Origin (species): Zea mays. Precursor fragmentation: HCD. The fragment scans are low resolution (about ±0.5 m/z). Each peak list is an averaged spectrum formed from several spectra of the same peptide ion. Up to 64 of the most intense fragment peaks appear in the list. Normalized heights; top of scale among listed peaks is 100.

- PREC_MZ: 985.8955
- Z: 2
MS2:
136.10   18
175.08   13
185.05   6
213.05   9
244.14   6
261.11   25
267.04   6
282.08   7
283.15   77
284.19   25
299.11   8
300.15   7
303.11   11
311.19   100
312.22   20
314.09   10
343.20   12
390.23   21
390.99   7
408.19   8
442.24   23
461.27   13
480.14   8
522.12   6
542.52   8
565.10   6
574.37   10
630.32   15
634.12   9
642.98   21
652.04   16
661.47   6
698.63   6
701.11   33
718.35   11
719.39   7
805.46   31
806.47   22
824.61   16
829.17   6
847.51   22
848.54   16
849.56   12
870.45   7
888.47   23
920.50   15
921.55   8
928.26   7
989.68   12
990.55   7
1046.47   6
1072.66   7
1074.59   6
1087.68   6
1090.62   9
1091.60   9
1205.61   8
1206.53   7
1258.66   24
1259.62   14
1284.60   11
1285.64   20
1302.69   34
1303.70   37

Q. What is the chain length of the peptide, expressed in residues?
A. Number of residues: 18.

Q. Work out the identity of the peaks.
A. Imm-Y (136.10) | y1 (175.08) | a2 (283.15) | y3 (303.11) | b2 (311.19) | y4 (390.23) | b3 (442.24) | y5 (461.27) | y6 (574.37) | y14-H3PO4(2+) (652.04) | y7 (661.47) | y14(2+) (701.11) | y8 (718.35) | y8 iso1 (719.39) | y9 (805.46) | y10 (920.50) | y10 iso1 (921.55) | y12-H3PO4 (1090.62) | y13-H3PO4 (1205.61) | y13-H2O (1285.64) | y14-H3PO4 (1302.69) | y13 (1303.70)

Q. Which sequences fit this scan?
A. FYMEPDTS(ph)DSGSLASGAR (90%); alternatively FYMEPDT(ph)SDSGSLASGAR (5%)
The doubt is over which residue is modified.

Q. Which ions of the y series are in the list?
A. y1, y3, y4, y5, y6, y7, y8, y9, y10, y13 and y14.